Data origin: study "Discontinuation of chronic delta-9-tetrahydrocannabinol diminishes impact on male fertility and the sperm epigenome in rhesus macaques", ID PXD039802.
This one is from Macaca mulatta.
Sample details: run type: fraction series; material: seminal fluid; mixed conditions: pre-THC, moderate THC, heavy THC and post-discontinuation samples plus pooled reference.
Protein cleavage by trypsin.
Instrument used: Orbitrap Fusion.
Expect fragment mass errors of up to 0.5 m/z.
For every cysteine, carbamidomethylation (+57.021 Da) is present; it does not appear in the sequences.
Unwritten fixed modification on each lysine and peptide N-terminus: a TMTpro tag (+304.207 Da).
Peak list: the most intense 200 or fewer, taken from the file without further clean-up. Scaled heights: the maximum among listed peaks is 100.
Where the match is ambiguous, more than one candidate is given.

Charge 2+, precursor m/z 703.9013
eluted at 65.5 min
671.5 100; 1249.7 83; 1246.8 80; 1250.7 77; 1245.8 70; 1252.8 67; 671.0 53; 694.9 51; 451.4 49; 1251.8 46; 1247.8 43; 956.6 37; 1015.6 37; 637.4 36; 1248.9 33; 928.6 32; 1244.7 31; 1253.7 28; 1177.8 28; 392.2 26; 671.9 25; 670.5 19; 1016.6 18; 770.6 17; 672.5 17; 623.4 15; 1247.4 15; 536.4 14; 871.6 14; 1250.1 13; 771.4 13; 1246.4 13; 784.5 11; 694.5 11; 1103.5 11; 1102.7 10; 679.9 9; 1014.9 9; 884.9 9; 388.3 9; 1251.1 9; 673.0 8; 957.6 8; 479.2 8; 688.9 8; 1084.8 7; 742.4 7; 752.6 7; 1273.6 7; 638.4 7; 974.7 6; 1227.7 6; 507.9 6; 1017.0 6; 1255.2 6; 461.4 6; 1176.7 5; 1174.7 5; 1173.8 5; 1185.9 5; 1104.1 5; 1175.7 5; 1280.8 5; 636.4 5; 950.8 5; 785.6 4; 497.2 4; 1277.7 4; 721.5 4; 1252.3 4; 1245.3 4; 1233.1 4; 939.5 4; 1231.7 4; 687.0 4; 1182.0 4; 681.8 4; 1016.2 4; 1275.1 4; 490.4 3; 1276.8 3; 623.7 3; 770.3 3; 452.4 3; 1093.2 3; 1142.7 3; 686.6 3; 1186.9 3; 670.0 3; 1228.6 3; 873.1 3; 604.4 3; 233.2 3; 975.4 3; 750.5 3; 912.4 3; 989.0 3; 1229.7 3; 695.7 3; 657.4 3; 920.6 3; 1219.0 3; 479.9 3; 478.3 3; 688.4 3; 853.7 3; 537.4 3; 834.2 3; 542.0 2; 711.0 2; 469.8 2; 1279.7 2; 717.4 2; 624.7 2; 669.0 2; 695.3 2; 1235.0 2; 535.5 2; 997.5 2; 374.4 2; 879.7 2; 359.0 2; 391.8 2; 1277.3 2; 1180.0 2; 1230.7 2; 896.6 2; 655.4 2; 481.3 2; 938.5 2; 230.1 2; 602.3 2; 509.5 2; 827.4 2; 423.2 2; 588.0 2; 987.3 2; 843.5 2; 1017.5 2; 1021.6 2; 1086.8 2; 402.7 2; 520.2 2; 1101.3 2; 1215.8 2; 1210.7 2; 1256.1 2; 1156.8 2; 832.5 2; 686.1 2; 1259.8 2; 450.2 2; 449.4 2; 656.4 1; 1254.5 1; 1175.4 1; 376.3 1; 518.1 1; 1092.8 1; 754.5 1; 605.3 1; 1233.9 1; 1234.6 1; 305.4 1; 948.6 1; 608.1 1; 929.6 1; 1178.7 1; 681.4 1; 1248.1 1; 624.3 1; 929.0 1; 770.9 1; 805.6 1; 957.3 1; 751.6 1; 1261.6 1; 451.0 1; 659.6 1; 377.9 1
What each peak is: 451.4: y1, 637.4: y2, 784.5: y3, 871.6: y4, 928.6: y5, 1015.6: y6, 392.2: b1, 479.2: b2, 536.4: b3, 623.4: b4, 956.6: b6, 997.5: y6-H2O, 461.4: b2-H2O, 694.9: p-H2O++, 452.4: y1 M+1, 537.4: b3 M+1, 638.4: y2 M+1, 785.6: y3 M+1
Potential peptides:
  SSGSFWK [99%]
Modified residues: only the fixed ones | Chemical formula: C53[13C]14H101N11[15N]4O17 | Precursor mass error: +2.1 ppm | Intensity explained: 21% | Order taken from the database: none